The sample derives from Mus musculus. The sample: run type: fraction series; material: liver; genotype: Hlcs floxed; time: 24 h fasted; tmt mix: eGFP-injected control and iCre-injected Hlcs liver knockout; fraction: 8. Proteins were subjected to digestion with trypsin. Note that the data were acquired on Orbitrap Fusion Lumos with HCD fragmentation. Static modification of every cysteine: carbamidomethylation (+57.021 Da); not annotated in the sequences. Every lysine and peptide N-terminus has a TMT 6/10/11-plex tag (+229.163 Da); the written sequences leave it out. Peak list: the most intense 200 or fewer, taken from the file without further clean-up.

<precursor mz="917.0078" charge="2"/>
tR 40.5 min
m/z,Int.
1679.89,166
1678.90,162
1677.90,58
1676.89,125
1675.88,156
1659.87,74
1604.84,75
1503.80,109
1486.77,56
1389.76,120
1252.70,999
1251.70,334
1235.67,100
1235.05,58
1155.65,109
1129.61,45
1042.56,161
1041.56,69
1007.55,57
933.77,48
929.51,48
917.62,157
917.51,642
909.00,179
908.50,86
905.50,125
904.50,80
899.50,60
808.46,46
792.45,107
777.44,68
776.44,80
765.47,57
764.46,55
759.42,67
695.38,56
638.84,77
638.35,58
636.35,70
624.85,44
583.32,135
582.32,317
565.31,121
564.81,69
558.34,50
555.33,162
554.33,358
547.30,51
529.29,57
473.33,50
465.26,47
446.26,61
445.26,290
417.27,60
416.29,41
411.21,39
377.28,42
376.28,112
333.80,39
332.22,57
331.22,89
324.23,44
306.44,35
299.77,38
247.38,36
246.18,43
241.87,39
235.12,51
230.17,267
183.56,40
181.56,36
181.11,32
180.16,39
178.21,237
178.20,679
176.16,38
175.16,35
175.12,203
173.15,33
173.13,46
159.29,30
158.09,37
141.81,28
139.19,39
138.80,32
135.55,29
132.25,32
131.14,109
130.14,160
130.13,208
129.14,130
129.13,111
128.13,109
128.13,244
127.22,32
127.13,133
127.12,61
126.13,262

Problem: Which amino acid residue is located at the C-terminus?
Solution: It is arginine (R).

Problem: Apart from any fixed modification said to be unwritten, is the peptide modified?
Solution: No modifications to list.

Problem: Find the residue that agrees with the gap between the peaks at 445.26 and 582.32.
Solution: The interval measures 137.06 and matches histidine (H), residue mass 137.06.

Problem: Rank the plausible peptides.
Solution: TNHPLHQAFLQAAR
Probability correct: 99%

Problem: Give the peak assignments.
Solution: y1 (175.12) | y5 (558.34) | y7 (776.44) | y8 (904.50) | y9 (1041.56) | y11 (1251.70) | b1 (331.22) | b2 (445.26) | b3 (582.32) | b5 (792.45) | b6 (929.51) | b7^2 (529.29) | b8^2 (564.81) | b9^2 (638.35) | y1-NH3 (158.09) | y7-NH3 (759.42) | a2 (417.27) | a3 (554.33) | a5 (764.46) | int PLHQA (547.30) | whole tag (230.17) | tag reporter (126.13) | tag reporter (127.12) | tag reporter (127.13) | tag reporter (128.13) | tag reporter (128.13) | tag reporter (129.13) | tag reporter (129.14) | tag reporter (130.13) | tag reporter (130.14) | tag reporter (131.14) | b2+i (446.26) | a3+i (555.33) | b3+i (583.32) | b9^2+i (638.84) | y7+i (777.44)

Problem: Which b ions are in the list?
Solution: b1, b2, b3, b5, b6, b7, b8 and b9.

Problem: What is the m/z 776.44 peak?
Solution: Identity of m/z 776.44: y7 - the last 7 residues (AFLQAAR), charge 1+.

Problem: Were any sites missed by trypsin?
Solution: Count: 0.

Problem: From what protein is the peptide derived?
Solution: Choline dehydrogenase, mitochondrial (Chdh, Q8BJ64), residues 196 to 209.